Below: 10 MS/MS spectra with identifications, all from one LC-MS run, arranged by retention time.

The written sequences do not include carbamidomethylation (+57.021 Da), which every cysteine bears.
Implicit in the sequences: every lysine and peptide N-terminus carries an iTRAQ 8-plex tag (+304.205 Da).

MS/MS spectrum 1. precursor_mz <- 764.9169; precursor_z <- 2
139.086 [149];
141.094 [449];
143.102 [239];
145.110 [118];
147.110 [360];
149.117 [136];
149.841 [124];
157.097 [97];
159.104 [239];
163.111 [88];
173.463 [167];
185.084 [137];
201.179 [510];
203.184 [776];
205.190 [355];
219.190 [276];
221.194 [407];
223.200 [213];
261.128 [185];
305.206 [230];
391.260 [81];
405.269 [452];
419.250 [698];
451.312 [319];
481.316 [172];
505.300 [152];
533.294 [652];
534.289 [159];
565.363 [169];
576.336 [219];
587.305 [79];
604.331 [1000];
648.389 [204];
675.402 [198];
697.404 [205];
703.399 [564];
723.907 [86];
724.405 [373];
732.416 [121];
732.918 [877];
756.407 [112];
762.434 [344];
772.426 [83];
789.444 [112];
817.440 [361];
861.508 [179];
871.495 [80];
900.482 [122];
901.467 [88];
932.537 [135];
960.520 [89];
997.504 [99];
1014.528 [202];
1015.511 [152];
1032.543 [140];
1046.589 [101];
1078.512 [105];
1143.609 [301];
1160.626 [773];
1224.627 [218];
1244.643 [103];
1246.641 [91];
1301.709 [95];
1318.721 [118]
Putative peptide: NNAVNM[Oxidation]NK - 99%
Matched intensity: 41%
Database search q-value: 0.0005
Matched peaks: 451.31 y1; 565.36 y2; 419.25 b1; 533.29 b2; 604.33 b3; 703.40 b4; 817.44 b5; 1078.51 b7; 648.39 y3-CH4SO; 762.43 y4-CH4SO; 861.51 y5-CH4SO; 932.54 y6-CH4SO; 587.31 b3-NH3; 900.48 b6-CH4SO; 391.26 a1; 505.30 a2; 576.34 a3; 675.40 a4; 789.44 a5; 732.92 parent-CH4SO(2+); 756.41 parent-NH3(2+)

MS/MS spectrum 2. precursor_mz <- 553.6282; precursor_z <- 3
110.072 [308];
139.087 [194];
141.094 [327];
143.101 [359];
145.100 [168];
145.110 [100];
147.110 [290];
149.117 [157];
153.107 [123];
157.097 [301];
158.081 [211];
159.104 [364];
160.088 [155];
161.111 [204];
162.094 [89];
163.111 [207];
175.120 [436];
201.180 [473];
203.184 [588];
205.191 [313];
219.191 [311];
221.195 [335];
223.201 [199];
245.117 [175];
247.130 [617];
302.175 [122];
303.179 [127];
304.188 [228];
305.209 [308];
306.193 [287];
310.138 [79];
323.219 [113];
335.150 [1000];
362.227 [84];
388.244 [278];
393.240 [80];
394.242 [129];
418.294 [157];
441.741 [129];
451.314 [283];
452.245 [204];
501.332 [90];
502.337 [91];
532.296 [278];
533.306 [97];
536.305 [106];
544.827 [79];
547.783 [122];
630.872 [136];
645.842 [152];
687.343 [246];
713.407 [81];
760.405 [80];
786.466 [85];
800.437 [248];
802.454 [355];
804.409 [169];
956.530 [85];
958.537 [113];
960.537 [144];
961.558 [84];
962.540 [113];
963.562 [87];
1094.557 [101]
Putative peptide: M[Oxidation]LPDKDCR - 90%
Matched intensity: 17%
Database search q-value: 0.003
Matched peaks: 175.12 y1; 335.15 y2; 441.74 y4(2+); 1094.56 y6; 547.78 y6(2+); 452.25 b1; 501.33 b2-CH4SO; 532.30 parent-CH4SO(3+)

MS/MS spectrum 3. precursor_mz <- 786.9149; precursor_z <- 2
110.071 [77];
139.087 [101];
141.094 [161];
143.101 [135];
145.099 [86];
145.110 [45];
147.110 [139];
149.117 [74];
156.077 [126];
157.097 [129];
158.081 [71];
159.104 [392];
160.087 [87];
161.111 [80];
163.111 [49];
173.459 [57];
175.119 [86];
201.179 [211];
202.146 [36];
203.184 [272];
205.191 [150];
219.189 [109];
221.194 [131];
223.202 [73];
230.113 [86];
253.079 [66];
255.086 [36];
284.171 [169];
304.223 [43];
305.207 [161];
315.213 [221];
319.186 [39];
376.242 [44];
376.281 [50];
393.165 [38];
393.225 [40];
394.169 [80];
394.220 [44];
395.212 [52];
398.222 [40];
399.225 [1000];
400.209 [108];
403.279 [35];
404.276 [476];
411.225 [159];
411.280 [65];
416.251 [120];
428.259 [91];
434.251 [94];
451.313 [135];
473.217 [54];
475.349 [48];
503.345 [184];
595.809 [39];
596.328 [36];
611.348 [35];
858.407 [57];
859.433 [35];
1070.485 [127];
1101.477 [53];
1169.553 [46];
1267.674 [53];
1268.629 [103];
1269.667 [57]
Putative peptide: VVPDSCCK - 98%
Matched intensity: 16%
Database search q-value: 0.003
Matched peaks: 451.31 y1; 611.35 y2; 858.41 y4; 1070.49 y6; 1169.55 y7; 404.28 b1; 503.35 b2; 376.28 a1; 475.35 a2

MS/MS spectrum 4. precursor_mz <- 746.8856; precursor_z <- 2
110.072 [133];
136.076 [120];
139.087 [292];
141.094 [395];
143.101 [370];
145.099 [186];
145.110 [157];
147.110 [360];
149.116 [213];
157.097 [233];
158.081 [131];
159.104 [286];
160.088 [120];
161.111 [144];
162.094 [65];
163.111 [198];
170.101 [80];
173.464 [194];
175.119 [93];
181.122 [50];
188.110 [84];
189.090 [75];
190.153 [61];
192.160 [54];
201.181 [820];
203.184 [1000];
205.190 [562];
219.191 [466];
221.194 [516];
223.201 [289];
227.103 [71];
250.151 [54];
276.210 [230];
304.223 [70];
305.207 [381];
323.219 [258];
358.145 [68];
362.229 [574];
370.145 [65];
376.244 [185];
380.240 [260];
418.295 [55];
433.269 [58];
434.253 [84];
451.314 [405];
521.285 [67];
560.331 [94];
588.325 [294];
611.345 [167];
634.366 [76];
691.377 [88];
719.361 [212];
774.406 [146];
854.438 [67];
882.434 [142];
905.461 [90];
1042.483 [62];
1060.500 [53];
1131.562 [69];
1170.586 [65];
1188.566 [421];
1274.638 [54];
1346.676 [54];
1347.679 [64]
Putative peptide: GPEMYCK - 98%
Matched intensity: 18%
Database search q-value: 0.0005
Matched peaks: 451.31 y1; 611.35 y2; 774.41 y3; 905.46 y4; 1131.56 y6; 362.23 b1; 588.33 b3; 719.36 b4; 882.43 b5; 1042.48 b6; 560.33 a3; 136.08 imm. Y

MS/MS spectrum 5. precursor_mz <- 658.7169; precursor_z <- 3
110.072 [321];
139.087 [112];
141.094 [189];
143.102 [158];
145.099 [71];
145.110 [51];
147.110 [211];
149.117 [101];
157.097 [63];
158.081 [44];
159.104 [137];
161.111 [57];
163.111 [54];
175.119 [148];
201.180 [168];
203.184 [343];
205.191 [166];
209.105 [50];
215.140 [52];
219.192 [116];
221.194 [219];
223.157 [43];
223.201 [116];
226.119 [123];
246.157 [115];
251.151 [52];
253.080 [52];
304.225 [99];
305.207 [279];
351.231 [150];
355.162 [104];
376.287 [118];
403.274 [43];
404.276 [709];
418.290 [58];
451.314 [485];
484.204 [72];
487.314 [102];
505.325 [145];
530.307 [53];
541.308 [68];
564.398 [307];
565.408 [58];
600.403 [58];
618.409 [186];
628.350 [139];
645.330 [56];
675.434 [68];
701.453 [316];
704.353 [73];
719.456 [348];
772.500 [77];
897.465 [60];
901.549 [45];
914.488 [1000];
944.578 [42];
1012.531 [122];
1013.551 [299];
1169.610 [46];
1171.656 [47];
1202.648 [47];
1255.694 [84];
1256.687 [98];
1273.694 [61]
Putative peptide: RLVEAAEEAHLK - 98%
Matched intensity: 26%
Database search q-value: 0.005
Matched peaks: 451.31 y1; 564.40 y2; 701.45 y3; 351.23 y3(2+); 772.50 y4; 944.58 b6; 1202.65 b8; 1273.69 b9; 1013.55 y6-NH3; 1255.69 b9-H2O; 1256.69 b9-NH3; 628.35 b9-H2O(2+); 110.07 imm. H

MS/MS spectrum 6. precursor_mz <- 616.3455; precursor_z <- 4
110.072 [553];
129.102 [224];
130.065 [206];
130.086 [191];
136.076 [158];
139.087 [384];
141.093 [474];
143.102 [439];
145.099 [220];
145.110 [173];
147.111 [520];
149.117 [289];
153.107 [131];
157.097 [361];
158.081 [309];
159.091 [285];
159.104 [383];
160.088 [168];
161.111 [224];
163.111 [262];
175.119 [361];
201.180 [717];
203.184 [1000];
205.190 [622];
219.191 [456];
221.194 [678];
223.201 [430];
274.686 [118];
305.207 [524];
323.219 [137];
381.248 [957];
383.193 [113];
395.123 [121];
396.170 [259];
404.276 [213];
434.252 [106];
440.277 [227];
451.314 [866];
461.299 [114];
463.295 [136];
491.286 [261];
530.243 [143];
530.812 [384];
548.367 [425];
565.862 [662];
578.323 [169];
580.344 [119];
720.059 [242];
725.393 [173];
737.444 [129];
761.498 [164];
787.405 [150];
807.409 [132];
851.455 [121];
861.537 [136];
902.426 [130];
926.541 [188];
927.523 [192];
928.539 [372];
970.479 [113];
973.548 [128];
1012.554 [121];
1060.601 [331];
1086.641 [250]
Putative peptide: WSFMNKPSDGRPK - 99%
Matched intensity: 23%
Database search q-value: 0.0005
Matched peaks: 451.31 y1; 548.37 y2; 274.69 y2(2+); 761.50 y4; 381.25 y4(2+); 1060.60 y7; 530.81 y7(2+); 491.29 b1; 578.32 b2; 725.39 b3; 970.48 b5; 851.46 b9(2+); 463.30 a1; 159.09 imm. W

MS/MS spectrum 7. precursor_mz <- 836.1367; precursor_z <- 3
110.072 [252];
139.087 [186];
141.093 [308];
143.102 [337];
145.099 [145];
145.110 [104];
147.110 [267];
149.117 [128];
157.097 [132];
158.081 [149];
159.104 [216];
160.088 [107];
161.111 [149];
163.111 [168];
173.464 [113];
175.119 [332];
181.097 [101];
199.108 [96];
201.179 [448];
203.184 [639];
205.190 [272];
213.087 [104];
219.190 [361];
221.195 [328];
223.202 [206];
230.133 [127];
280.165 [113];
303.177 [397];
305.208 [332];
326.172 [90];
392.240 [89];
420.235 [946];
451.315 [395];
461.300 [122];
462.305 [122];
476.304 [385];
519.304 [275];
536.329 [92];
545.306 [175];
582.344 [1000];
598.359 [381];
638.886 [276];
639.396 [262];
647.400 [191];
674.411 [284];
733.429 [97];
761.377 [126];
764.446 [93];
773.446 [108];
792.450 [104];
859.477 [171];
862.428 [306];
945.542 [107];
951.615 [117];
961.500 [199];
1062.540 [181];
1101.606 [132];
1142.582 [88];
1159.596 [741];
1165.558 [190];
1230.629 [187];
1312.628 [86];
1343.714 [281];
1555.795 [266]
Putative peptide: DVKPDLAPTVTSELEQR - 99%
Matched intensity: 47%
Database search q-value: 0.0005
Matched peaks: 175.12 y1; 303.18 y2; 545.31 y4; 761.38 y6; 862.43 y7; 961.50 y8; 1062.54 y9; 1159.60 y10; 1230.63 y11; 1343.71 y12; 1555.80 y14; 420.24 b1; 519.30 b2; 951.62 b3; 476.30 b3(2+); 582.34 b5(2+); 638.89 b6(2+); 674.41 b7(2+); 773.45 b9(2+); 1142.58 y10-NH3; 764.45 b9-H2O(2+); 392.24 a1; 181.10 PT-H2O internal; 199.11 PT internal; 213.09 PD internal; 326.17 PDL internal

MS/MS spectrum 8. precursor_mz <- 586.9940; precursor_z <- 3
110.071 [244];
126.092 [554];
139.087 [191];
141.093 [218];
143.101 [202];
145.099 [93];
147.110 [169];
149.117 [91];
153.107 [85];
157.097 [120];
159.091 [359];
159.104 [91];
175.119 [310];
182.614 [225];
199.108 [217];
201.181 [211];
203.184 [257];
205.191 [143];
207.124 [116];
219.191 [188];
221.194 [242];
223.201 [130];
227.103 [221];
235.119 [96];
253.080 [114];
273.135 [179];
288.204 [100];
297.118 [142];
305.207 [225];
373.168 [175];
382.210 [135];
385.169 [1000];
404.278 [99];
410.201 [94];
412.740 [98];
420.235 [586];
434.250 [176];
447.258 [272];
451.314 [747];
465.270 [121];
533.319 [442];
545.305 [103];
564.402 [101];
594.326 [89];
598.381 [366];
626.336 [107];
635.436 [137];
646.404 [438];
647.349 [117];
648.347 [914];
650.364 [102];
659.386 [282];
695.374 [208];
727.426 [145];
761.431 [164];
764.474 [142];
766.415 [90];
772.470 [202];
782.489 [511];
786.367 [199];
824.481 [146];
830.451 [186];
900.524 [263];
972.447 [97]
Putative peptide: DIDLSSPEFK - 99%
Matched intensity: 28%
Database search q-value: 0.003
Matched peaks: 451.31 y1; 598.38 y2; 727.43 y3; 824.48 y4; 412.74 y4(2+); 420.24 b1; 533.32 b2; 648.35 b3; 761.43 b4; 447.26 y5-H2O(2+); 830.45 b5-H2O

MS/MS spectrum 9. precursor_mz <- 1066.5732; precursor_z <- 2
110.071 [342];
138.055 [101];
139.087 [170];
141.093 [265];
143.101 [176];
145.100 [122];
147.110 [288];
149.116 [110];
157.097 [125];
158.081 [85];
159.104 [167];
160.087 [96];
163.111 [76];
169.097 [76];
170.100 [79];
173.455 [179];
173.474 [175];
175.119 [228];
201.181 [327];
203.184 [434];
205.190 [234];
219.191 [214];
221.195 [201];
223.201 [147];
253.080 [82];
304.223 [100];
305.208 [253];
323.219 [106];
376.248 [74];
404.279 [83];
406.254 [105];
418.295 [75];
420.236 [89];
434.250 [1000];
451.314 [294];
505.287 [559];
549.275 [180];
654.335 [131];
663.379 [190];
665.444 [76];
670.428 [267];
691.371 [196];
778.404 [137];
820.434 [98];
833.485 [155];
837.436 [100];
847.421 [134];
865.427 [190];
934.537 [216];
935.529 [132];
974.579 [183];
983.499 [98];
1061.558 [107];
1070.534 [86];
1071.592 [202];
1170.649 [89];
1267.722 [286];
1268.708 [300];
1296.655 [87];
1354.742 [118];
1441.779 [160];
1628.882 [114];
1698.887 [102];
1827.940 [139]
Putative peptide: EAWSSPVHTYPLLATR - 99%
Matched intensity: 42%
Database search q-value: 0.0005
Matched peaks: 175.12 y1; 670.43 y6; 833.49 y7; 934.54 y8; 1071.59 y9; 1170.65 y10; 1267.72 y11; 1354.74 y12; 1441.78 y13; 1698.89 y15; 434.25 b1; 505.29 b2; 691.37 b3; 778.40 b4; 865.43 b5; 1061.56 b7; 847.42 b5-H2O; 406.25 a1; 663.38 a3; 837.44 a5; 110.07 imm. H

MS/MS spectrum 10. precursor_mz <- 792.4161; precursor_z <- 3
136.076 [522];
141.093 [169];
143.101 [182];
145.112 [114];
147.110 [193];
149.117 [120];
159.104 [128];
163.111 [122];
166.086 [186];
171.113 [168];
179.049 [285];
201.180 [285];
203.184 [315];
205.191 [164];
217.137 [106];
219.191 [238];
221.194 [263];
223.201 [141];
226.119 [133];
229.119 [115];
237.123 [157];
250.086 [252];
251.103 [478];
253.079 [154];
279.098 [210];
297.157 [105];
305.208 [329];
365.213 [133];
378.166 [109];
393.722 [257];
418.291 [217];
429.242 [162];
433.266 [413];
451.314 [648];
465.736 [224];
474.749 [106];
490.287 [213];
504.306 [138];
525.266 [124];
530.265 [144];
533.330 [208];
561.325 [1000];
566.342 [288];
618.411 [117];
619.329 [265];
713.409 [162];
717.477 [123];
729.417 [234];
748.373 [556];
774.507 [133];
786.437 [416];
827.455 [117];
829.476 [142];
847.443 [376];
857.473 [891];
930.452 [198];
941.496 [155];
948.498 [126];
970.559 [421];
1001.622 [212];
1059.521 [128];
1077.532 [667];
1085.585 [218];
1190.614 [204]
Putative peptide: QADEVTEIMLNNFDK - 99%
Matched intensity: 27%
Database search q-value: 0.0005
Matched peaks: 451.31 y1; 566.34 y2; 713.41 y3; 827.46 y4; 941.50 y5; 433.27 b1; 504.31 b2; 619.33 b3; 748.37 b4; 847.44 b5; 948.50 b6; 1077.53 b7; 1190.61 b8; 1059.52 b7-H2O

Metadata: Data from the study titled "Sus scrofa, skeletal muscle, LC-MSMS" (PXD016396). Biological source: Sus scrofa domesticus. The proteins had been digested by trypsin. Instrument: Orbitrap Fusion; fragmentation: HCD.